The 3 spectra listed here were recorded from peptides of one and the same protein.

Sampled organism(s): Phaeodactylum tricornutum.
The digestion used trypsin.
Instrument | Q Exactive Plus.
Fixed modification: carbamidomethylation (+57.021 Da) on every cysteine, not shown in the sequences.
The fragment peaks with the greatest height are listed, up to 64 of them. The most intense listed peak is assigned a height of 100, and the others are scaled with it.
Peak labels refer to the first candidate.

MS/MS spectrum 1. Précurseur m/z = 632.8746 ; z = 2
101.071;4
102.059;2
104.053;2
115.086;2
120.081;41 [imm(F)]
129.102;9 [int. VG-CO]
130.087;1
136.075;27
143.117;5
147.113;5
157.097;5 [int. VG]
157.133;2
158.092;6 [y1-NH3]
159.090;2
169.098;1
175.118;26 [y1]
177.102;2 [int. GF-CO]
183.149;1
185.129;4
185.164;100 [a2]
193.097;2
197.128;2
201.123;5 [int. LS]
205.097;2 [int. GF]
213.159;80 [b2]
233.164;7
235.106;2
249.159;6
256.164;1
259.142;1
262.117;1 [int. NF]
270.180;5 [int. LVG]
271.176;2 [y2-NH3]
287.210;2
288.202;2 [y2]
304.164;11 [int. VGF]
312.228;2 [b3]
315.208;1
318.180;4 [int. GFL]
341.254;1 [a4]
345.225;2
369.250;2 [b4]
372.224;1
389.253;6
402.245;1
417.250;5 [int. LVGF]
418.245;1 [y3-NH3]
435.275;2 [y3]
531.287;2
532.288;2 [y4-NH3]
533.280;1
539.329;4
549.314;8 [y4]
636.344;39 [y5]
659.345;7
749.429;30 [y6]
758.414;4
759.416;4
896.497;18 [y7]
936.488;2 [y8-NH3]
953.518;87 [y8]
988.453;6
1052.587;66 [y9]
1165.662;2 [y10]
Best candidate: VLVGFLSNFLR 99%

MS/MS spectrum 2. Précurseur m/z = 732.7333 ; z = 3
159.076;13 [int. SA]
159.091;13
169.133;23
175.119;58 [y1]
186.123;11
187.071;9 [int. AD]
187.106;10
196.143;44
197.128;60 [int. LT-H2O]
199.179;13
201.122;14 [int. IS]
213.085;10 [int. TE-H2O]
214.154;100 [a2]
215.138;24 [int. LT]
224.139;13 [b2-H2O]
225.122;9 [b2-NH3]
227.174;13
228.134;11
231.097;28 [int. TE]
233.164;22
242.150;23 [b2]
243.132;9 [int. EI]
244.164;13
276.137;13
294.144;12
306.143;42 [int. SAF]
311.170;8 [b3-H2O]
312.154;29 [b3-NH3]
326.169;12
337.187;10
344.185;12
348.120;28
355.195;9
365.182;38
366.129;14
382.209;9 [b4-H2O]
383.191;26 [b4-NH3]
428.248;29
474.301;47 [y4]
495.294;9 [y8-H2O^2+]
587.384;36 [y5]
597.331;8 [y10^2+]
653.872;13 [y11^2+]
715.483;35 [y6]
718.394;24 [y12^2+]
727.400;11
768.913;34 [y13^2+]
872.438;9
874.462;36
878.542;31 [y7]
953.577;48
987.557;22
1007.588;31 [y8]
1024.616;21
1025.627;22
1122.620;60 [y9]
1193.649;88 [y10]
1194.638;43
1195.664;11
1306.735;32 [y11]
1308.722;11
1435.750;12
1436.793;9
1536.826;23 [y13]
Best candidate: QISAFLTEIADEYKITVVR 99%

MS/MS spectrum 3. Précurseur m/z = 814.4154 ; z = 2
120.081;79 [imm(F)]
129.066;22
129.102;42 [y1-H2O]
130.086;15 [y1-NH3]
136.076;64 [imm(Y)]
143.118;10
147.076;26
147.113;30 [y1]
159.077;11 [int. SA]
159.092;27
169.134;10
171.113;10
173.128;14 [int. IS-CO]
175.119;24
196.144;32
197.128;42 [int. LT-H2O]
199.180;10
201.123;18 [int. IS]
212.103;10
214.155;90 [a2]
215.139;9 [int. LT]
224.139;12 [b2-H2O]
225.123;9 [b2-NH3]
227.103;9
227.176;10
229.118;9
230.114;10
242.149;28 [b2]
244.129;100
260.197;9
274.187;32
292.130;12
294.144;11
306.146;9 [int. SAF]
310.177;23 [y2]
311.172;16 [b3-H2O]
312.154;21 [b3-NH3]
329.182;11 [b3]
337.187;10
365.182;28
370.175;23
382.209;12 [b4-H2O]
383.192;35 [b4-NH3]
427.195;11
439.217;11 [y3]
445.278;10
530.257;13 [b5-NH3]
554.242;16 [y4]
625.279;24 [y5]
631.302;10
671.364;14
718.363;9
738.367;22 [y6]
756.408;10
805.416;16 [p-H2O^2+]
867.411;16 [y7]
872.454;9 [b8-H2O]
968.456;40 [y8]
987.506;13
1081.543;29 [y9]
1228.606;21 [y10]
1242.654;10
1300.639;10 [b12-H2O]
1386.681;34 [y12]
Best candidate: QISAFLTEIADEYK 99%

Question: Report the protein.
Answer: Gamma-coat protein (PTTT1_LOCUS44945, A0A8J9T4H5).

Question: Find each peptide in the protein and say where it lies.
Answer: QISAFLTEIADEYK (390-403), QISAFLTEIADEYKITVVR (390-408), VLVGFLSNFLR (423-433).

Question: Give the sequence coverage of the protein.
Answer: Coverage by residue: 30 of 641 (5%).